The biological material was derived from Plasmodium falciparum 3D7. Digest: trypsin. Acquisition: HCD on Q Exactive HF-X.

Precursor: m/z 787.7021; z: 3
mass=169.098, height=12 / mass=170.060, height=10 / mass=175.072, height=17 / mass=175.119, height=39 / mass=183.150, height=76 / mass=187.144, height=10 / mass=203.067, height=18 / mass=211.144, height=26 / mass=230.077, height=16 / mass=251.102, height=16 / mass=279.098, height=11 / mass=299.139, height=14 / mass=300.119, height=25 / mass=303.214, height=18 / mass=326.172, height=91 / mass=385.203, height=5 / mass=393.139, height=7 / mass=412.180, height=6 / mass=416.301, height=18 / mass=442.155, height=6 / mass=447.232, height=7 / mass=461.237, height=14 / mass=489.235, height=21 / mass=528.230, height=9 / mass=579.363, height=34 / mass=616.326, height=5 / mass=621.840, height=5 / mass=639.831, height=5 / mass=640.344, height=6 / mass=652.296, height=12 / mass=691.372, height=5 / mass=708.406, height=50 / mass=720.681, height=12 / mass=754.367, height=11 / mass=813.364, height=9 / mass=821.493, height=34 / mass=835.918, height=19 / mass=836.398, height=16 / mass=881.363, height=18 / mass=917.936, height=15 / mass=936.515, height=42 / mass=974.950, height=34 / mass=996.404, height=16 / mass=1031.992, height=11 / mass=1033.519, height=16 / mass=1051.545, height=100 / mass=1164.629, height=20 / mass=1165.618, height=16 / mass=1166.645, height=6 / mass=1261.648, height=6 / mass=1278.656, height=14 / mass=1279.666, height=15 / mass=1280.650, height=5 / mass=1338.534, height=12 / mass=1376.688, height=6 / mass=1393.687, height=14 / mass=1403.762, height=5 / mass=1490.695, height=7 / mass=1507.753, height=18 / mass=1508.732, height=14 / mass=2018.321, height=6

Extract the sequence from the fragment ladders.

Precursor m/z 787.7021 at 3+ works out to 2360.084 Da neutral mass.

The y ions, taken from the C-terminus, build up from water plus a proton (19.018):
y1 175.119: +156.101 = R
y2 303.214: +128.095 = K
y3 416.301: +113.087 = L/I
y4 579.363: +163.062 = Y
y5 708.406: +129.043 = E
y6 821.493: +113.087 = L/I
y7 936.515: +115.022 = D
y8 1051.545: +115.030 = D
y9 1164.629: +113.084 = L/I
y10 1278.656: +114.027 = N
y11 1393.687: +115.031 = D
What remains between the final y ion and the whole peptide (MH+)? 967.40 = residues left unassigned

In the b series, reading runs from the N-terminus and begins at a proton (1.007):
b2 203.067: +202.060 = a gap (could be A + M, or C + V, or D + S, in either order)
b3 300.119: +97.052 = P
b5 528.230: +228.111 = a gap (could be D + L/I, or E + V, or M + P, in either order)

From b 528.230, y 1393.687 and the neutral mass: 440.18 = residues left unassigned

Combined: [202.060 Da]P[228.111 Da][440.18 Da]DNLDDLEYLKR. These steps give only the mass of each gap. Leu and Ile weigh the same, so both are written L.

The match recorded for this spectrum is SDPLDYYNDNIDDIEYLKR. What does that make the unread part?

SD accounts for the 202.060 gap (calc. 202.059).
LD accounts for the 228.111 gap (calc. 228.111).
YYN accounts for the 440.18 gap (calc. 440.170).
Its calculated mass is 2360.081 Da, and the precursor gives 2360.084.

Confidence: 0.99
Annotation: 1051.545: y8, 326.172: int DPL, 183.150: int PL-CO, 708.406: y5, 936.515: y7, 175.119: y1, 821.493: y6, 579.363: y4, 974.950: y15^2, 211.144: int PL, 300.119: b3, 489.235: int PLDY, 1164.629: y9, 835.918: y13^2, 203.067: b2, 1507.753: y12, 416.301: y3, 303.214: y2, 175.072: a2, 251.102: int DY-CO, 230.077: int ND, 1033.519: y8-H2O, 1279.666: y10 M+1, 1278.656: y10, 1393.687: y11, 652.296: int PLDYY, 279.098: int DY, 754.367: y12^2, 528.230: b5, 393.139: int YND, 1490.695: y12-NH3, 1376.688: y11-NH3, 1261.648: y10-NH3, 691.372: y5-NH3, 639.831: y10^2